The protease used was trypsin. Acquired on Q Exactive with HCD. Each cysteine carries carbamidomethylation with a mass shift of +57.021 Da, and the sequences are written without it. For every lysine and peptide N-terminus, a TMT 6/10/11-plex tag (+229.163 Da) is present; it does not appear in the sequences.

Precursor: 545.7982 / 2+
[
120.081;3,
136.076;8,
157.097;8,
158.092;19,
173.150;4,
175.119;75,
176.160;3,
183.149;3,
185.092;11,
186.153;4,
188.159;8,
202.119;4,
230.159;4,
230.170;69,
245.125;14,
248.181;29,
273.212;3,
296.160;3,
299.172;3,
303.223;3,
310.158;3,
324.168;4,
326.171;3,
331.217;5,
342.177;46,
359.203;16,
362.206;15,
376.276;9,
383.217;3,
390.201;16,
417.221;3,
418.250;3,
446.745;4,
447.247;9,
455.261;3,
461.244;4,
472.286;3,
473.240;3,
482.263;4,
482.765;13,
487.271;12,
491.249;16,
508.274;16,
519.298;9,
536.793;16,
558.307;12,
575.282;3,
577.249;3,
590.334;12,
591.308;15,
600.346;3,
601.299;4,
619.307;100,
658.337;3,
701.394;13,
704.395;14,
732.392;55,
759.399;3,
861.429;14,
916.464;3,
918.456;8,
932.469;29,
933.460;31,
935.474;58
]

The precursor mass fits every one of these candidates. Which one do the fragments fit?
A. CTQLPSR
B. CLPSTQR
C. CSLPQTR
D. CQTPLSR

A: CTQLPSR. How many b and y ions match? 9 for A, 6 for B, 4 for C and 6 for D.

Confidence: 99%
Fragment ions: 619.307 b3 | 175.119 y1 | 230.170 tag ion | 732.392 b4 | 342.177 y3-NH3 | 158.092 y1-NH3 | 359.203 y3 | 390.201 b1 | 491.249 b2 | 536.793 parent-H2O^2+ | 591.308 a3 | 362.206 a1 | 704.395 a4 | 245.125 y2-NH3 | 701.394 y6 | 185.092 internal-PS | 157.097 internal-PS-CO | 601.299 b3-H2O | 455.261 y4-NH3 | 600.346 y5 | 473.240 b2-H2O | 472.286 y4